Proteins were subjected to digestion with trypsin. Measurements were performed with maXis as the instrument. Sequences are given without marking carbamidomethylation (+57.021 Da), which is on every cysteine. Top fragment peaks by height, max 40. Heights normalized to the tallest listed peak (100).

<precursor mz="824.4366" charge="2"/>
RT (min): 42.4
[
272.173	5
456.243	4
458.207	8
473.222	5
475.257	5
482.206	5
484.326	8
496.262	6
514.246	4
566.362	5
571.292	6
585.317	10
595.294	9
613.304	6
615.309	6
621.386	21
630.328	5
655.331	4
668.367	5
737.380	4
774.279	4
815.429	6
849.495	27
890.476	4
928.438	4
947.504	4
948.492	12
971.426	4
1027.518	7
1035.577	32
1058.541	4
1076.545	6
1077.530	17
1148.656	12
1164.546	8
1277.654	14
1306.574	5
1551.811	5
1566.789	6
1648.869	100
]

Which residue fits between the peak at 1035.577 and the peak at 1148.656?
Gap of 113.079 observed, consistent with residue mass 113.084 for leucine or isoleucine (L/I).

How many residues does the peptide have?
Length: 13 residues.

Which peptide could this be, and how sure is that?
PESWLWEVHLVPR
Match confidence: high

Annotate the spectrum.
y8 (1035.577), y7 (849.495), y5 (621.386), b10 (1277.654), y9 (1148.656), b5-H2O (595.294), b9 (1164.546), y4 (484.326), parent-H2O++ (815.429), b5 (613.304), b4-H2O (482.206), y2 (272.173), b7 (928.438), b12++ (737.380)

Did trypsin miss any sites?
Missed sites: 0.

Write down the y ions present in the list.
y2, y4, y5, y7, y8 and y9.

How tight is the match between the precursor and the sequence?
From the calculated m/z, 824.4357, an error of +1.1 ppm follows.